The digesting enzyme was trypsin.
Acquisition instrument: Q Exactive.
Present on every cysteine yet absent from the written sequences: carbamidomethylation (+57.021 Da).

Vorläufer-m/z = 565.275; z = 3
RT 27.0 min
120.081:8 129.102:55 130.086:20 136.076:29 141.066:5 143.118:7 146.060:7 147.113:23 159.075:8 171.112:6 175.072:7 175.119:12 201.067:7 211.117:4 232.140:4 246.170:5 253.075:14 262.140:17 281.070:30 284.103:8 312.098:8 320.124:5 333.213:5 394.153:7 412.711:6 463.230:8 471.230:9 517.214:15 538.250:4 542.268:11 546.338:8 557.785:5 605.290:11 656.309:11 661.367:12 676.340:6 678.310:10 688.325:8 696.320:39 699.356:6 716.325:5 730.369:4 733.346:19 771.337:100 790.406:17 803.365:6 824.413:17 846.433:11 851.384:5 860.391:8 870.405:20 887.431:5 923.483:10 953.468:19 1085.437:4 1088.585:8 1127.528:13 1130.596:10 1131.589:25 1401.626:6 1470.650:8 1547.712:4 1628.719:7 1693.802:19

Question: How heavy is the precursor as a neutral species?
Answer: 1692.803 Da; that is (m/z − 1.00728) times 3.

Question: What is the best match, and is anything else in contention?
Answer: ARNEANDVKGTFEDK, 99%

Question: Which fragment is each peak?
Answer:
120.081 imm(F)
129.102 y(1)-H2O
130.086 y(1)-NH3
147.113 y(1)
211.117 b(2)-NH3
262.140 y(2)
412.711 y(7)^2
471.230 b(4)
538.250 y(4)
542.268 b(5)
656.309 b(6)
678.310 y(6)-H2O
696.320 y(6)
771.337 b(7)
824.413 y(7)
870.405 b(8)
923.483 y(8)
1547.712 b(14)
1693.802 precursor